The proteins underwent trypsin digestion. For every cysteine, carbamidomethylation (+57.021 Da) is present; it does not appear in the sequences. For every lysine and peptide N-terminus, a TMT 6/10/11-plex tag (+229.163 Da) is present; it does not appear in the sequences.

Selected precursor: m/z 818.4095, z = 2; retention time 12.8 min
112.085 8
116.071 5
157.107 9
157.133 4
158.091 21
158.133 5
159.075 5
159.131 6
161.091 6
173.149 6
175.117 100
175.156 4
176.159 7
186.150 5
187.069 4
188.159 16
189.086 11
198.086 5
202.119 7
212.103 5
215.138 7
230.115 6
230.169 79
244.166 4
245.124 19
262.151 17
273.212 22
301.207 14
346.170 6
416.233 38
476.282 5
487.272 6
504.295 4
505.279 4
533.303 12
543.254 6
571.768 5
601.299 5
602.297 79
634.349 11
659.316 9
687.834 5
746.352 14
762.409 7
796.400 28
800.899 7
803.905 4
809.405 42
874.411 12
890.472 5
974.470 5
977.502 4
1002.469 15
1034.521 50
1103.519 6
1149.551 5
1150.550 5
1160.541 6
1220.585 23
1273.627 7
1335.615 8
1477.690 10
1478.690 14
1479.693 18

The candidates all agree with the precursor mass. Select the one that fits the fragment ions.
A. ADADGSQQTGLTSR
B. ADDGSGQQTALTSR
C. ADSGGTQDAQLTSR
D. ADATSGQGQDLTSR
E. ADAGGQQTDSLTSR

Answer: A (ADADGSQQTGLTSR).

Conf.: 99%
Peaks accounted for: y1-H2O at 157.107 | y1-NH3 at 158.091 | internal-TG at 159.075 | internal-TS-CO at 161.091 | y1 at 175.117 | internal-DA at 187.069 | internal-TS at 189.086 | internal-QT-CO at 202.119 | internal-QT-H2O at 212.103 | internal-LT at 215.138 | internal-QT at 230.115 | whole tag at 230.169 | y2-NH3 at 245.124 | y2 at 262.151 | a1 at 273.212 | b1 at 301.207 | y3-NH3 at 346.170 | b2 at 416.233 | y4 at 476.282 | b3 at 487.272 | y5 at 533.303 | b4 at 602.297 | y6 at 634.349 | b5 at 659.316 | b6 at 746.352 | y7 at 762.409 | parent-H2O^2 at 809.405 | b7 at 874.411 | y8 at 890.472 | a8 at 974.470 | y9 at 977.502 | b8 at 1002.469 | y10 at 1034.521 | b9 at 1103.519 | y11 at 1149.551 | y11 M+1 at 1150.550 | b10 at 1160.541 | y12 at 1220.585 | b11 at 1273.627 | y13 at 1335.615